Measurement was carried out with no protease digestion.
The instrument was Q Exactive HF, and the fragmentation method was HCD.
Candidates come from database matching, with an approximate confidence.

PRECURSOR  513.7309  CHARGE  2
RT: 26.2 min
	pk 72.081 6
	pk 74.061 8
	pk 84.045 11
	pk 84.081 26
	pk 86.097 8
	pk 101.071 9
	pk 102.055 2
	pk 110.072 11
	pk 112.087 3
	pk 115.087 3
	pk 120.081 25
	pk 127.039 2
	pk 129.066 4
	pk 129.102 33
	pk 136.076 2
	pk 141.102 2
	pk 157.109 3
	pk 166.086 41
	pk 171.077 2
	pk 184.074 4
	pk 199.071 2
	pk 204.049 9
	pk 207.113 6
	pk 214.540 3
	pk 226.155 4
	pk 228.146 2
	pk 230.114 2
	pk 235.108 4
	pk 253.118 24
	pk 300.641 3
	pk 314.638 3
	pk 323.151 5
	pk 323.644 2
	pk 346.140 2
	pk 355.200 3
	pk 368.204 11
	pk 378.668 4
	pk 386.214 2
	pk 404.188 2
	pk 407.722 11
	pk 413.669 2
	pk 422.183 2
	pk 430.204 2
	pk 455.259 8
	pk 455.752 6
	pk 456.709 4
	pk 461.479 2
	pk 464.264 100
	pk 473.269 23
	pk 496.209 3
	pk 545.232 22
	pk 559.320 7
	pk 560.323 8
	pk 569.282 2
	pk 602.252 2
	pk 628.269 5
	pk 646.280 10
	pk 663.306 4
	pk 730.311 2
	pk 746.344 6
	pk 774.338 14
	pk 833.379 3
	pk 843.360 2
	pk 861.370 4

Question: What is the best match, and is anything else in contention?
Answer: RESGDTQSF
ID confidence: 99%

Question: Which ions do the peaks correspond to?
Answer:
| m/z | ion |
|---|---|
| 74.061 | imm(T) |
| 84.045 | imm(E-H2O) |
| 101.071 | imm(Q) |
| 102.055 | imm(E) |
| 112.087 | imm(R-NH3) |
| 120.081 | imm(F) |
| 166.086 | y(1) |
| 235.108 | y(2)-H2O |
| 253.118 | y(2) |
| 314.638 | b(6)-H2O^2+ |
| 323.644 | b(6)^2+ |
| 378.668 | b(7)-H2O^2+ |
| 422.183 | b(8)-H2O^2+ |
| 430.204 | b(4) |
| 545.232 | b(5) |
| 628.269 | b(6)-H2O |
| 646.280 | b(6) |
| 746.344 | a(7) |
| 774.338 | b(7) |
| 833.379 | a(8) |
| 843.360 | b(8)-H2O |
| 861.370 | b(8) |

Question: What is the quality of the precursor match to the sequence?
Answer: The mass error is +5.7 ppm, as the calculated m/z is 513.7280.